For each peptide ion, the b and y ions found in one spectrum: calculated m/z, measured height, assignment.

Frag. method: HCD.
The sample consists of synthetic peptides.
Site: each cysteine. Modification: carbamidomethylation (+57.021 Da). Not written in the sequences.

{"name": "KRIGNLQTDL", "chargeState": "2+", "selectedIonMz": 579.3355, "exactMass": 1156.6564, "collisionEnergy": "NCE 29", "x": [132.102, 247.129, 285.203, 341.722, 348.177, 405.751, 455.309, 456.275, 476.235, 513.788, 569.352, 682.436, 810.494, 873.468, 911.542, 1026.569, 1029.569], "i": [7, 16, 5, 2, 13, 16, 1, 18, 4, 100, 7, 19, 53, 5, 9, 9, 6], "label": ["y1", "y2", "b2", "b6^2+", "y3", "b7^2+", "b4", "b8^2+", "y4", "b9^2+", "b5", "b6", "b7", "y8", "b8", "b9", "y9"]}

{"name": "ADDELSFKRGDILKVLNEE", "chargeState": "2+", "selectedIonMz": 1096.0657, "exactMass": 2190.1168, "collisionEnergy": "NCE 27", "x": [148.060, 277.103, 302.098, 391.146, 431.141, 504.230, 544.225, 603.298, 631.257, 674.331, 730.873, 731.393, 794.920, 824.457, 844.454, 880.999, 900.996, 945.520, 957.562, 958.018, 1003.034, 1022.539, 1060.547, 1062.521, 1129.610, 1234.570, 1285.711, 1347.654, 1460.738, 1588.833, 1647.906, 1687.901], "i": [1, 5, 4, 9, 9, 11, 3, 13, 3, 3, 5, 23, 44, 5, 100, 10, 89, 29, 14, 51, 51, 90, 1, 6, 3, 22, 4, 8, 14, 15, 3, 6], "label": ["y1", "y2", "b3", "y3", "b4", "y4", "b5", "y5", "b6", "b12^2+", "b13^2+", "y6", "b14^2+", "y14^2+", "b15^2+", "y15^2+", "b16^2+", "y16^2+", "y8", "b17^2+", "y17^2+", "b18^2+", "y18^2+", "b9", "y10", "b11", "y11", "b12", "b13", "b14", "y14", "b15"]}

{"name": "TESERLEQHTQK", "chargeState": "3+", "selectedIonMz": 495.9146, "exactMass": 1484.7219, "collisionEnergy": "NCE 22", "x": [231.098, 584.807, 628.323, 692.844], "i": [18, 3, 100, 11], "label": ["b2", "y9^2+", "y10^2+", "y11^2+"]}

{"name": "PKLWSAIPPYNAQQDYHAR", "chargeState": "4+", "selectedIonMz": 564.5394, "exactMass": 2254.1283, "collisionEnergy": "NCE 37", "x": [175.119, 192.111, 226.155, 246.156, 273.643, 339.239, 383.215, 454.878, 487.229, 494.733, 525.318, 546.278, 551.755, 612.350, 633.286, 661.305, 681.813, 683.388, 730.339, 789.364, 796.472, 917.422, 988.460, 1102.502, 1265.566, 1362.619], "i": [48, 9, 25, 24, 13, 13, 29, 9, 22, 8, 9, 62, 12, 3, 13, 32, 45, 47, 100, 39, 31, 27, 26, 35, 19, 8], "label": ["y1", "y3^2+", "b2", "y2", "y4^2+", "b3", "y3", "y11^3+", "y12^3+", "y8^2+", "b4", "y4", "y9^2+", "b5", "y10^2+", "y5", "y11^2+", "b6", "y12^2+", "y6", "b7", "y7", "y8", "y9", "y10", "y11"]}

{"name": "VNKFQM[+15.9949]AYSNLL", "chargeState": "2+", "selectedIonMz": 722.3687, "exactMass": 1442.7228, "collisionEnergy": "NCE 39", "x": [132.102, 214.119, 245.186, 342.214, 382.692, 418.210, 489.282, 617.341, 764.376, 827.397, 835.413, 998.476, 1199.551], "i": [48, 65, 100, 39, 23, 35, 71, 42, 29, 29, 55, 13, 19], "label": ["y1", "b2", "y2", "b3", "b6^2+", "b7^2+", "b4", "b5", "b6", "y7", "b7", "b8", "b10"]}